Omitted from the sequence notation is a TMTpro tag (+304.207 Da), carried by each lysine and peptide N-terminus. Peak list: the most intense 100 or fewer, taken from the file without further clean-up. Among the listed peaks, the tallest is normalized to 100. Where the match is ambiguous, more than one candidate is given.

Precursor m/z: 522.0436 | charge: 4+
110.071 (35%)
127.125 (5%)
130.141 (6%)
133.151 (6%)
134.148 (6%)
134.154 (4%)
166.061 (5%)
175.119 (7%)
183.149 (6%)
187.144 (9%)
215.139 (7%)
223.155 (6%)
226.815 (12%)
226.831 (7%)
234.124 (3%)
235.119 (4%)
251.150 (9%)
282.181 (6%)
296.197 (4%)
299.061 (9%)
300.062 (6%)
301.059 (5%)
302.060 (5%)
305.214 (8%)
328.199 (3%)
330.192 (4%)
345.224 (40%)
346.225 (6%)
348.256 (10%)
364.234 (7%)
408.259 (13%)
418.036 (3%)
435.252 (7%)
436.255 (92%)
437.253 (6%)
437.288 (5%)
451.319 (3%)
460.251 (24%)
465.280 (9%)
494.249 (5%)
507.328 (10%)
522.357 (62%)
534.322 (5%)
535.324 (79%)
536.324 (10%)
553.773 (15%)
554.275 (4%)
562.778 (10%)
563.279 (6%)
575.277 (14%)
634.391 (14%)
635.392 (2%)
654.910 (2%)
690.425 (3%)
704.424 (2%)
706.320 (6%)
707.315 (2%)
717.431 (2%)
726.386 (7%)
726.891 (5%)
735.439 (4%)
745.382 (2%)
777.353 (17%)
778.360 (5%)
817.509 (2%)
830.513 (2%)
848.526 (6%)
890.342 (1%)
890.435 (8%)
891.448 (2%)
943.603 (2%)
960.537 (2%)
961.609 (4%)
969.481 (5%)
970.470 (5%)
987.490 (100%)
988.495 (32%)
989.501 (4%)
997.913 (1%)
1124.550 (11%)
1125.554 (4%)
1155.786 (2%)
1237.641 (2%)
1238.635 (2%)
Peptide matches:
1. MVVTLIHPIAMDDGLR 0.99
Precursor mass error: +0.3 ppm | Matched intensity: 79% | Cleavages seen: 14 of 15 | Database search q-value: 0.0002 | Precursor neutral mass: 2084.145 Da
Peaks accounted for: y1+ 175.119, y3+ 345.224, y4+ 460.251, y5+ 575.277, y6+ 706.320, y7+ 777.353, y8+ 890.435, y9+ 987.490, y9++ 494.249, y10+ 1124.550, y10++ 562.778, y11+ 1237.641, y13++ 726.386, b1+ 436.255, b2+ 535.324, b3+ 634.391, b4+ 735.439, b5+ 848.526, b6+ 961.609, b9++ 654.910, b10++ 690.425, y3-NH3+ 328.199, y9-H2O+ 969.481, y9-NH3+ 970.470, y10-H2O++ 553.773, b4-H2O+ 717.431, b5-H2O+ 830.513, b6-H2O+ 943.603, a1+ 408.259, a2+ 507.328, internal TL-CO 187.144, internal TL 215.139, internal IH-CO 223.155, internal HP 235.119, internal IH 251.150, internal PIA 282.181, internal LIH 364.234, internal TLIH 465.280, imm(H) 110.071, cleaved tag 305.214, tag reporter 127.125, tag reporter 130.141, tag reporter 133.151, tag reporter 134.148, tag reporter 134.154, y3+ isotope 346.225, b2+ isotope 536.324, y10-H2O++ isotope 554.275, y10++ isotope 563.279, b3+ isotope 635.392, y13++ isotope 726.891, y7+ isotope 778.360, y9+ isotope 988.495, y9+ 2nd isotope 989.501, y10+ isotope 1125.554, y11+ isotope 1238.635

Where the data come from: Proteins were subjected to digestion with trypsin. Mass spectrometer used: Orbitrap Fusion Lumos.